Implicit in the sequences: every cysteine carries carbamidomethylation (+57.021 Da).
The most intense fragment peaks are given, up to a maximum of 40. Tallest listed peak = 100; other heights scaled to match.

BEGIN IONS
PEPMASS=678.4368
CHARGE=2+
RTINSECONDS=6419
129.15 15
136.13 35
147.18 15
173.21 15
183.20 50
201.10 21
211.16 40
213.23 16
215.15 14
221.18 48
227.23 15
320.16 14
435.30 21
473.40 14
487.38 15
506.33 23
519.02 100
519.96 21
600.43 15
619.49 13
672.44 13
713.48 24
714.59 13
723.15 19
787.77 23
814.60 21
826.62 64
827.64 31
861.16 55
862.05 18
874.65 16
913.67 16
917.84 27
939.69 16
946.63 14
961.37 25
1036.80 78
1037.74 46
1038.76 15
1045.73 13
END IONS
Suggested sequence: YGVPIIILNLIK [99%]
Modified residues: none
Formula: C67H114N14O15
Mass error: +0.2 ppm
Explained intensity: 46%
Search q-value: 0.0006
Observed mass: 1354.859 Da
Residues whose order the peaks leave open: Y1-G2, N9-I11
Interpreted peaks: 129.15: y1-H2O | 147.18: y1 | 221.18: b2 | 320.16: b3 | 487.38: y4 | 519.02: y9^2 | 600.43: y5 | 713.48: y6 | 714.59: y6 M+1 | 826.62: y7 | 827.64: y7 M+1 | 939.69: y8 | 1036.80: y9 | 1037.74: y9 M+1

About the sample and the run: Sampled organism(s): Arabidopsis thaliana. Sample details: material: seedlings; time: 10 days old. Protease for the digest: trypsin. For these measurements the instrument was Orbitrap Fusion. Fragment tolerance: 0.5 m/z.